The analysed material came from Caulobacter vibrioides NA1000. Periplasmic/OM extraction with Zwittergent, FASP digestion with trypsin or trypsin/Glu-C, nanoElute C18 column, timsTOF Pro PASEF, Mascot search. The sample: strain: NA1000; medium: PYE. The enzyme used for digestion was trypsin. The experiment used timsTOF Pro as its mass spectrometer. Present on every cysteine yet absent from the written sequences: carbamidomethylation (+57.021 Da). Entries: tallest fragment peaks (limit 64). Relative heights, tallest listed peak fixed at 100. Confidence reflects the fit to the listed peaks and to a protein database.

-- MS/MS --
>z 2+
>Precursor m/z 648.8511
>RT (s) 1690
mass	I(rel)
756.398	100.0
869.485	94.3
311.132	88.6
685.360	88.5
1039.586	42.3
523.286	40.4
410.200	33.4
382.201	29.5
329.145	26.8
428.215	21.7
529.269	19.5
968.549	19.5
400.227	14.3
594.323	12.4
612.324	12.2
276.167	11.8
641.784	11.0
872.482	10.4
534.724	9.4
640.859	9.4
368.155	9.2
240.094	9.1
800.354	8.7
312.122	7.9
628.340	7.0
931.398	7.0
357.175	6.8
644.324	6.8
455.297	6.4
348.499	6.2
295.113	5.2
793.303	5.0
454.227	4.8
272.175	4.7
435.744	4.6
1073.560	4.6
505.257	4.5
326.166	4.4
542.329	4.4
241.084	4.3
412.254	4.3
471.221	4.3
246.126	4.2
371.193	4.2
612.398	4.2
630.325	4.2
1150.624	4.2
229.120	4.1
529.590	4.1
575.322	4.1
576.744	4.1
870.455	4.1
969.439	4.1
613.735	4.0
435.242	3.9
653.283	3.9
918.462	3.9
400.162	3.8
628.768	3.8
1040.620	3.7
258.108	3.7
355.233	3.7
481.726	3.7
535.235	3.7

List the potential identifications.
EQAVLAGVEGAPR
Conf.: 99%

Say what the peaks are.
internal VE at 229.120, b2-H2O at 240.094, b2-NH3 at 241.084, b2 at 258.108, y2 at 272.175, b3-H2O at 311.132, b3-NH3 at 312.122, b3 at 329.145, internal AVLA at 355.233, internal AGVE at 357.175, y4 at 400.227, b4-H2O at 410.200, internal QAVL at 412.254, b4 at 428.215, y9^2+ at 435.242, b5-H2O at 523.286, y5 at 529.269, y12-H2O^2+ at 575.322, b6-H2O at 594.323, b6 at 612.324, y6 at 628.340, y7 at 685.360, y8 at 756.398, y9 at 869.485, y10 at 968.549, y11 at 1039.586, y12-NH3 at 1150.624
Likely also present: TEHMFFDDTR (2+, m/z 649.78): y2 at 276.167, b3 at 368.155, y5 at 653.283, y6 at 800.354, y7 at 931.398